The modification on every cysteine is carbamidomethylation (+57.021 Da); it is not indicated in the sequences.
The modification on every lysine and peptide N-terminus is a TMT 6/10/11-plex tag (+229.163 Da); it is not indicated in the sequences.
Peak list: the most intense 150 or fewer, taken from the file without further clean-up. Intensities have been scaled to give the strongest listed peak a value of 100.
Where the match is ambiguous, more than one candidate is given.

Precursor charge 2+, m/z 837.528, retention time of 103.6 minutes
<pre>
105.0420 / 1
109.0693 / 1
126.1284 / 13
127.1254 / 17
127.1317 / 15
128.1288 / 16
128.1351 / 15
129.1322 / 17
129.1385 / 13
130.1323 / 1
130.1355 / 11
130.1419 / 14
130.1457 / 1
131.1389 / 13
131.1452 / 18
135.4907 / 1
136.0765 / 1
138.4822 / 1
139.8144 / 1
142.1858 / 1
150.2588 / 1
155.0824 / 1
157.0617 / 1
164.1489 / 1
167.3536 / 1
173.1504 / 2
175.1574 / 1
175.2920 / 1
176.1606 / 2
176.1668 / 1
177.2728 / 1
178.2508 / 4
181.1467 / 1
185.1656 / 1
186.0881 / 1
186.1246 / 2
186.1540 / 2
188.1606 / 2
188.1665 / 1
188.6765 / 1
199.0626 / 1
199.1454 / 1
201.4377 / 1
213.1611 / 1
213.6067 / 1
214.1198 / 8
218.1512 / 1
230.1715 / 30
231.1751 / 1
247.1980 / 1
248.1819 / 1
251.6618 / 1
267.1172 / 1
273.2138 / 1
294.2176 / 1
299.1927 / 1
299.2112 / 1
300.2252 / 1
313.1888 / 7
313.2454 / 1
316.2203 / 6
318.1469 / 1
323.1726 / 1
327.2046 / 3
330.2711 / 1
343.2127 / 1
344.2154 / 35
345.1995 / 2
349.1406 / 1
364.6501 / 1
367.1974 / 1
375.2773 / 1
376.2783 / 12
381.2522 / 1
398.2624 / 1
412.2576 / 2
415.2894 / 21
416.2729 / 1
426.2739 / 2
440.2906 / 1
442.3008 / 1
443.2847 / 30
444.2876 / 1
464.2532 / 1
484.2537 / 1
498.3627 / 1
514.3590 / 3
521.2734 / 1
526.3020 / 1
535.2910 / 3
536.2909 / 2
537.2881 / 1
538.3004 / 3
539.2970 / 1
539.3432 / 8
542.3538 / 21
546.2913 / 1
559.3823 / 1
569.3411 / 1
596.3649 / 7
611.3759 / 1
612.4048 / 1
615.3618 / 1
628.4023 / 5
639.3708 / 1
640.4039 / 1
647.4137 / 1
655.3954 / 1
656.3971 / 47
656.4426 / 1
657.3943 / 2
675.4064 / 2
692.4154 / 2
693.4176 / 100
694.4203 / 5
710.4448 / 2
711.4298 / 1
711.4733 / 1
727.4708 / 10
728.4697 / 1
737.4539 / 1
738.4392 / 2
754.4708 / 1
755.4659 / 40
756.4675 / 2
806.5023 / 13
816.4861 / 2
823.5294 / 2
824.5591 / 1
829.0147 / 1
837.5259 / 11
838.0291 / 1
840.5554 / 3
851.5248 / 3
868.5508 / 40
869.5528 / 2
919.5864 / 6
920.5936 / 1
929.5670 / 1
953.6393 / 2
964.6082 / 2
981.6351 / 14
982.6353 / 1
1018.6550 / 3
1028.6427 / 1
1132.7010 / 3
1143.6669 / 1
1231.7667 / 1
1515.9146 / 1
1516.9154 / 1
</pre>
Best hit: NVVNVLIPGYK
Posterior probability: 99%
Mods: only the fixed ones | Chemical formula: C73[13C]8H134N16[15N]2O19 | Calculated mass: 1673.0282 Da | Share of listed intensity explained: 91% | Bond coverage: 10 of 10 | Source protein: Putative ATP-dependent helicase (Dhaf_4009, B8FT03) | Stretches of unproven order: none
Annotated peaks: 126.1284 reporter ion, 127.1254 reporter ion, 127.1317 reporter ion, 128.1288 reporter ion, 128.1351 reporter ion, 129.1322 reporter ion, 129.1385 reporter ion, 130.1323 reporter ion, 130.1355 reporter ion, 130.1419 reporter ion, 130.1457 reporter ion, 131.1389 reporter ion, 131.1452 reporter ion, 136.0765 Y immonium, 155.0824 int PG, 185.1656 int VL-CO, 186.1246 int VN-CO, 199.1454 int VV, 213.1611 int VL, 214.1198 int VN, 230.1715 cleaved tag, 231.1751 cleaved tag 13C, 313.1888 int VVN, 316.2203 a1, 318.1469 int PGY, 327.2046 int NVL, 344.2154 b1, 376.2783 y1, 381.2522 int LIPG, 412.2576 int VVNV, 415.2894 a2, 426.2739 int VNVL, 440.2906 int NVLI, 443.2847 b2, 444.2876 b2 13C, 514.3590 a3, 539.3432 y2, 542.3538 b3, 596.3649 y3, 628.4023 a4, 639.3708 b4-NH3, 656.3971 b4, 657.3943 b4 13C, 675.4064 y4-H2O, 693.4176 y4, 694.4203 y4 13C, 727.4708 a5, 728.4697 a5 13C, 737.4539 b5-H2O, 738.4392 b5-NH3, 755.4659 b5, 756.4675 b5 13C, 806.5023 y5, 829.0147 p-NH3^2, 837.5259 p^2, 838.0291 p^2 13C, 840.5554 a6, 851.5248 b6-NH3, 868.5508 b6, 869.5528 b6 13C, 919.5864 y6, 920.5936 y6 13C, 953.6393 a7, 964.6082 b7-NH3, 981.6351 b7, 982.6353 b7 13C, 1018.6550 y7, 1132.7010 y8, 1231.7667 y9

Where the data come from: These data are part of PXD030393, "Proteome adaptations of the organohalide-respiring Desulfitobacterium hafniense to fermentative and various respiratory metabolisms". Sample source (organism): Desulfitobacterium hafniense DCB-2. The peptides come from proteins digested with trypsin. Note that the data were acquired on Orbitrap Fusion Lumos with HCD fragmentation.